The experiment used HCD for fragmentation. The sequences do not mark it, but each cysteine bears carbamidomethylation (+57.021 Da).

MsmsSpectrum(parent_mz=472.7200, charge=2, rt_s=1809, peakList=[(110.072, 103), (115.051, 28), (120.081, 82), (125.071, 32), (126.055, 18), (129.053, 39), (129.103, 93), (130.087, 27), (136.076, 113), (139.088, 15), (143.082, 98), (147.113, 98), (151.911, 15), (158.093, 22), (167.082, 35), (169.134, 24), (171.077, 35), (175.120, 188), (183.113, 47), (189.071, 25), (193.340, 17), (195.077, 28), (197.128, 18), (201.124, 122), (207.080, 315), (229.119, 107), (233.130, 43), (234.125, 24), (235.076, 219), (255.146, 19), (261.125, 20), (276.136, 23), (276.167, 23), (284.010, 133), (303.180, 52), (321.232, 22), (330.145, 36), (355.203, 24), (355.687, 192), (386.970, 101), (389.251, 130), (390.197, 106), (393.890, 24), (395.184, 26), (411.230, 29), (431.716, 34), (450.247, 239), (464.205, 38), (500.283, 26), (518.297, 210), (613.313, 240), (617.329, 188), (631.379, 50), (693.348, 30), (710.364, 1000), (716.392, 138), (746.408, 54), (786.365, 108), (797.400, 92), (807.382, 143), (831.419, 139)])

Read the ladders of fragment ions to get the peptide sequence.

Precursor (2+) at m/z 472.7200: neutral mass 943.425 Da.

Reading from the C-terminal end, the y series starts at water plus a proton (19.018):
y1 175.120: +156.102 = R
y2 303.180: +128.060 = Q
y3 450.247: +147.067 = F
y4 613.313: +163.066 = Y
y5 710.364: +97.051 = P
y6 797.400: +87.036 = S
Last y ion to whole peptide (MH+): 147.03 = M(+15.99)

The peptide matched here is M[Oxidation]SPYFQR; its mass is calculated as 943.422 Da.

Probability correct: 99%
Explained peaks: 120.08 [immonium F], 136.08 [immonium Y], 158.09 [y1-NH3], 171.08 [b2-CH4SO], 175.12 [y1], 207.08 [a2], 233.13 [internal PY-CO], 235.08 [b2], 261.13 [internal PY], 276.14 [internal FQ], 303.18 [y2], 355.69 [y5++], 390.20 [y6-H2O++], 450.25 [y3], 464.21 [p-NH3++], 613.31 [y4], 710.36 [y5], 797.40 [y6]